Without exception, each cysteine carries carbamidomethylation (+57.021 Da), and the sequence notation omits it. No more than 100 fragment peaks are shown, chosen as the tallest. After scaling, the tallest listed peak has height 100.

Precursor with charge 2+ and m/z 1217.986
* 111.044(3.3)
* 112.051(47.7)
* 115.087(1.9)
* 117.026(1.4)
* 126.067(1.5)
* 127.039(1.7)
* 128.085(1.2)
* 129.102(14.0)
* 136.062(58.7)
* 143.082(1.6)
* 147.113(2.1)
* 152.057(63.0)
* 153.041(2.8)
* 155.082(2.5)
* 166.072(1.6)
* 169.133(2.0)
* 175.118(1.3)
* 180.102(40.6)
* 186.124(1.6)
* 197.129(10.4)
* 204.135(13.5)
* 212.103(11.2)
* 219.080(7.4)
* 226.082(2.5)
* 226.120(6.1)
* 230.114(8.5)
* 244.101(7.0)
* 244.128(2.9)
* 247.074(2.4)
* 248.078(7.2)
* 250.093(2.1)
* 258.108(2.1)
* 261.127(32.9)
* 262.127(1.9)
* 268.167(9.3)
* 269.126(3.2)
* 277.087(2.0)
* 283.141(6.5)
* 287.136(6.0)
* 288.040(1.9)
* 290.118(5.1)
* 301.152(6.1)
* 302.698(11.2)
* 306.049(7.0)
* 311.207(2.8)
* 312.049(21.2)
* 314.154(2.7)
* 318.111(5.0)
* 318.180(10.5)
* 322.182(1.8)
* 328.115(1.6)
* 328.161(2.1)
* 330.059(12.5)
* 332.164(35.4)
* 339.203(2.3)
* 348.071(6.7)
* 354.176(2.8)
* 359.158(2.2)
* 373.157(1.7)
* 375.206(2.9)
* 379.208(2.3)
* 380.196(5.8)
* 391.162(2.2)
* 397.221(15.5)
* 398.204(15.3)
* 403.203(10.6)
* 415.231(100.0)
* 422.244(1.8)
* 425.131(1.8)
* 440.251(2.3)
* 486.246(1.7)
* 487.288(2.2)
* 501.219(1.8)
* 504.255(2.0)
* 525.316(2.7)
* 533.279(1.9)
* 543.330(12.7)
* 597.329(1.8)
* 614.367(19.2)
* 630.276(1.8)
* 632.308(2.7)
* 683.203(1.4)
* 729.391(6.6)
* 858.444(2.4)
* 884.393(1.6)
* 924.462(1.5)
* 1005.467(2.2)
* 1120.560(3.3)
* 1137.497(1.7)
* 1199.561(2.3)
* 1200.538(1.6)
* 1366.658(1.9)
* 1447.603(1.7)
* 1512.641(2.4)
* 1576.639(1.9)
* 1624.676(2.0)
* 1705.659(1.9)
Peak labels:
147.11	y1 +K
204.14	y2 +G
318.18	y3 +N
415.23	y4 +P
543.33	y5 +K
614.37	y6 +A
729.39	y7 +D
858.44	y8 +E
1005.47	y9 +M(+15.99)
261.13	b2 +LM(+15.99)
332.16	b3 +A
403.20	b4 +A
504.26	b5 +T
632.31	b6 +Q
129.10	y1-H2O
186.12	y2-H2O
301.15	y3-NH3
397.22	y4-H2O
398.20	y4-NH3
597.33	y6-NH3
1199.56	y11-CH4SO
1447.60	y13-H3PO4
1576.64	y14-H3PO4
1705.66	y15-H3PO4
197.13	b2-CH4SO
268.17	b3-CH4SO
314.15	b3-H2O
339.20	b4-CH4SO
440.25	b5-CH4SO
486.25	b5-H2O
375.21	a4
226.12	int(AAT-H2O)
244.13	int(AAT)
269.13	int(PNG)
290.12	int(M(+15.99)AA)
359.16	int(TQE)
391.16	int(M(+15.99)AAT)
262.13	b2 M+1
Peptide matches:
#1 LM(+15.99)AATQEES(+79.97)DEEM(+15.99)EDAKPNGK - 0.99
Chemical formula: C93H152N25O45PS2 | Bonds covered: 14 of 20 | Order taken from the database: L1-M2, E7-E12

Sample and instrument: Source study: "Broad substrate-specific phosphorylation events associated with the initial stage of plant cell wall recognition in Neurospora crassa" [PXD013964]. The sample was taken from Neurospora crassa. Conditions of this sample: strain: FGSC 2489; genotype: wild type; medium: Vogel's salts, pre-grown on 2% sucrose; treatment: no carbon; time: 1 hour; extract: IMAC phosphopeptide enrichment. The mass spectrometer used for acquisition was Q Exactive.